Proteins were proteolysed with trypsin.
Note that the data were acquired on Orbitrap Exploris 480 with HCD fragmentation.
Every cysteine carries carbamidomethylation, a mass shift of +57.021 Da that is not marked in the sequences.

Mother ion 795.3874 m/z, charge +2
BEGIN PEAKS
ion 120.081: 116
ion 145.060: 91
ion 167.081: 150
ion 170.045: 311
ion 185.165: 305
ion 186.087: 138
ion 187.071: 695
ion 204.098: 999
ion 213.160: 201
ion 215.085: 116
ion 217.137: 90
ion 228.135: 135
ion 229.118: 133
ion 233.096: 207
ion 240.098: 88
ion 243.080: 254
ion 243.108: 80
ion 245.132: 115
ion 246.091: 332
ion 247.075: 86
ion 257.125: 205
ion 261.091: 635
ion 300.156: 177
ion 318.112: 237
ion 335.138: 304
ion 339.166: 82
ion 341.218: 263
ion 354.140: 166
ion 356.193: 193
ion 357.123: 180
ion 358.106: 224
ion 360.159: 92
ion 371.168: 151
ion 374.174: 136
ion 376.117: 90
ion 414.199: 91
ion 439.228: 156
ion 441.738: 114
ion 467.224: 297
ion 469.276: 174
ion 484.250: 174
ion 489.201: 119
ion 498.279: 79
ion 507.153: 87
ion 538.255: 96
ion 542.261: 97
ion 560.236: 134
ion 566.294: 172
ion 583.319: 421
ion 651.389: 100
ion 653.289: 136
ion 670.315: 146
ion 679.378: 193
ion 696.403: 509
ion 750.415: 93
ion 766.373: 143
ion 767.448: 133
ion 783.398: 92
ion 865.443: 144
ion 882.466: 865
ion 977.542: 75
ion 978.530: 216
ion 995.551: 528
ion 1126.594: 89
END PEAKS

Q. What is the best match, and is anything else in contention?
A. LVQQNIADLMEMNA (99%)

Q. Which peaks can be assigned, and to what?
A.
  204.098 y2
  882.466 b8
  187.071 y2-NH3
  261.091 ME internal
  995.551 b9
  696.403 b6
  583.319 b5
  246.091 MN internal
  185.165 a2
  335.138 y3
  341.218 b3
  243.080 ME-H2O internal
  318.112 y3-NH3
  978.530 b9-NH3
  233.096 ME-CO internal
  257.125 QQ internal
  213.160 b2
  356.193 VQQ internal
  679.378 b6-NH3
  300.156 IAD internal
  484.250 QQNI internal
  469.276 b4
  566.294 b5-NH3
  371.168 QQN internal
  865.443 b8-NH3
  186.087 y2-H2O
  374.174 LME internal
  228.135 VQ internal
  229.118 DL internal
  767.448 b7
  489.201 DLME internal
  245.132 LM internal
  750.415 b7-NH3
  360.159 DLM internal
  414.199 NIAD internal
  217.137 LM-CO internal
  1126.594 b10
  243.108 QN internal
  977.542 b9-H2O

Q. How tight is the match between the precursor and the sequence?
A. Theoretical m/z 795.3867; mass error +0.8 ppm.

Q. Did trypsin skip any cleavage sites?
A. Zero.

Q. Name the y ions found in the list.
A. y2 and y3.

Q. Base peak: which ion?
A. The peak at m/z 204.098 belongs to y2, i.e. the last 2 residues (NA), charge 1+.